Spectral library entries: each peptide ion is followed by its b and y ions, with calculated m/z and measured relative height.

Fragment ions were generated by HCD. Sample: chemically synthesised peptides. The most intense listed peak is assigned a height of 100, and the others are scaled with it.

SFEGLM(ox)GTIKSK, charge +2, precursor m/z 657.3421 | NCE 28
147.113, 16 [y(1)]
234.145, 53 [y(2)]
235.108, 100 [b(2)]
362.240, 30 [y(3)]
364.150, 22 [b(3)]
390.718, 3 [y(7)++]
421.172, 22 [b(4)]
447.260, 5 [y(8)++]
475.324, 14 [y(4)]
475.771, 38 [y(9)++]
534.256, 12 [b(5)]
540.292, 99 [y(10)++]
576.372, 6 [y(5)]
584.289, 2 [b(11)++]
613.826, 27 [y(11)++]
633.393, 60 [y(6)]
681.291, 9 [b(6)]
738.313, 2 [b(7)]
780.428, 59 [y(7)]
839.360, 4 [b(8)]
893.512, 17 [y(8)]
950.534, 77 [y(9)]
952.444, 6 [b(9)]
1079.577, 56 [y(10)]
1167.571, 9 [b(11)]

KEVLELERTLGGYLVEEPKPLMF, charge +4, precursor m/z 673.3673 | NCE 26
166.086, 100 [y(1)]
297.127, 9 [y(2)]
366.709, 5 [y(6)++]
410.211, 12 [y(3)]
507.264, 8 [y(4)]
545.286, 4 [y(9)++]
635.359, 6 [y(5)]
663.375, 6 [b(12)++]
732.411, 28 [y(6)]
744.906, 46 [b(13)++]
798.781, 28 [b(21)+++]
801.448, 70 [b(14)++]
842.461, 27 [b(22)+++]
850.983, 32 [b(15)++]
915.504, 20 [b(16)++]
980.025, 22 [b(17)++]
990.496, 10 [y(8)]

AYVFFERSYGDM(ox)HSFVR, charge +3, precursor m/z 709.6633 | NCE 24
175.119, 7 [y(1)]
235.108, 66 [b(2)]
323.177, 6 [y(5)++]
334.176, 29 [b(3)]
396.695, 13 [y(6)++]
421.256, 2 [y(3)]
454.208, 2 [y(7)++]
481.245, 3 [b(4)]
482.719, 4 [y(8)++]
508.288, 9 [y(4)]
564.251, 2 [y(9)++]
628.313, 2 [b(5)]
645.347, 6 [y(5)]
685.817, 8 [y(11)++]
750.338, 14 [y(12)++]
792.382, 10 [y(6)]
810.351, 3 [b(13)++]
823.873, 41 [y(13)++]
897.407, 100 [y(14)++]
913.457, 2 [b(7)]
946.941, 66 [y(15)++]
964.431, 4 [y(8)]
976.935, 1 [b(16)++]
1028.473, 5 [y(16)++]
1335.600, 6 [b(11)]

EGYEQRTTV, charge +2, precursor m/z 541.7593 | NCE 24
118.086, 42 [y(1)]
187.071, 17 [b(2)]
219.134, 50 [y(2)]
320.182, 11 [y(3)]
350.135, 15 [b(3)]
367.196, 10 [y(6)++]
432.696, 8 [b(7)++]
448.727, 35 [y(7)++]
476.283, 70 [y(4)]
479.177, 8 [b(4)]
483.220, 32 [b(8)++]
604.341, 100 [y(5)]
607.236, 4 [b(5)]
733.384, 81 [y(6)]
763.337, 10 [b(6)]
864.385, 18 [b(7)]
896.447, 21 [y(7)]
953.469, 10 [y(8)]
965.432, 9 [b(8)]

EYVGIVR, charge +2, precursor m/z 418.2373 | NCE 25
175.119, 5 [y(1)]
222.650, 1 [y(4)++]
272.184, 16 [y(5)++]
274.187, 27 [y(2)]
293.113, 11 [b(2)]
353.716, 1 [y(6)++]
387.271, 9 [y(3)]
392.182, 1 [b(3)]
444.293, 100 [y(4)]
449.203, 1 [b(4)]
543.361, 39 [y(5)]
562.287, 1 [b(5)]
706.425, 1 [y(6)]

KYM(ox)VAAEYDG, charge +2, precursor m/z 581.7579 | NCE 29
191.066, 70 [y(2)]
292.166, 2 [b(2)]
305.157, 7 [b(5)++]
340.675, 3 [b(6)++]
354.130, 23 [y(3)]
405.197, 5 [b(7)++]
439.201, 8 [b(3)]
483.172, 3 [y(4)]
486.728, 1 [b(8)++]
538.269, 18 [b(4)]
544.242, 1 [b(9)++]
554.209, 2 [y(5)]
609.307, 25 [b(5)]
625.246, 1 [y(6)]
680.344, 39 [b(6)]
724.315, 1 [y(7)]
809.386, 100 [b(7)]
972.450, 27 [b(8)]
1087.476, 1 [b(9)]

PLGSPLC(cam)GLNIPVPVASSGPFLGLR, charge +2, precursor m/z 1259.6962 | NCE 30
175.119, 5 [y(1)]
268.166, 4 [b(3)]
345.224, 5 [y(3)]
355.198, 6 [b(4)]
565.334, 4 [b(6)]
725.365, 6 [b(7)]
782.387, 4 [b(8)]
895.471, 11 [b(9)]
933.515, 5 [y(9)]
1004.552, 6 [y(10)]
1009.514, 16 [b(10)]
1082.601, 5 [y(21)++]
1122.598, 27 [b(11)]
1200.674, 50 [y(12)]
1396.795, 100 [y(14)]
1623.922, 5 [y(16)]
1954.058, 4 [y(19)]

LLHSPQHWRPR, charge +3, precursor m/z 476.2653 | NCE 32
175.119, 23 [y(1)]
227.175, 5 [b(2)]
272.172, 13 [y(2)]
364.234, 11 [b(3)]
376.209, 5 [y(5)++]
440.238, 5 [y(6)++]
488.765, 66 [y(7)++]
532.281, 100 [y(8)++]
600.810, 64 [y(9)++]
614.352, 6 [y(4)]
657.352, 10 [y(10)++]
751.411, 3 [y(5)]
976.522, 4 [y(7)]

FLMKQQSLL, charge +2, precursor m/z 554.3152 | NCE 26
132.102, 37 [y(1)]
245.186, 26 [y(2)]
261.160, 61 [b(2)]
388.710, 8 [b(6)++]
392.200, 11 [b(3)]
432.226, 36 [b(7)++]
520.295, 9 [b(4)]
716.430, 33 [y(6)]
776.412, 16 [b(6)]
847.471, 100 [y(7)]
863.444, 63 [b(7)]
960.555, 7 [y(8)]
976.528, 29 [b(8)]

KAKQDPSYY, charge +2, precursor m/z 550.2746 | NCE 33
182.081, 100 [y(1)]
200.139, 11 [b(2)]
286.164, 2 [b(5)++]
328.234, 9 [b(3)]
334.690, 5 [b(6)++]
345.145, 71 [y(2)]
378.206, 24 [b(7)++]
432.177, 4 [y(3)]
456.293, 10 [b(4)]
459.738, 44 [b(8)++]
529.229, 39 [y(4)]
571.320, 89 [b(5)]
644.256, 4 [y(5)]
668.373, 7 [b(6)]
755.405, 67 [b(7)]
918.468, 51 [b(8)]
971.447, 18 [y(8)]